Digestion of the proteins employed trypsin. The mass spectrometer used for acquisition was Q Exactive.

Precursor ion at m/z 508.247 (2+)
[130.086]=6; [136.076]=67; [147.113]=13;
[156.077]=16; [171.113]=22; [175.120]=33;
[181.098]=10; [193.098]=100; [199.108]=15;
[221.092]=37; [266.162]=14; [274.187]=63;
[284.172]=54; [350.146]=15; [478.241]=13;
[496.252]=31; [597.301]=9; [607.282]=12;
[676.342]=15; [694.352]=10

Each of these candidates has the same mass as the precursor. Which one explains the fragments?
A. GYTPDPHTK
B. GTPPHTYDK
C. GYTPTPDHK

C; GYTPTPDHK.

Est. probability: 99%
Identified fragments:
130.086: y(1)-NH3
136.076: imm. Y
147.113: y(1)
171.113: internal-TP-CO
181.098: internal-TP-H2O
193.098: a(2)
199.108: internal-TP
221.092: b(2)
266.162: y(2)-H2O
284.172: y(2)
350.146: internal-PDH
478.241: y(4)-H2O
496.252: y(4)
597.301: y(5)
676.342: y(6)-H2O
694.352: y(6)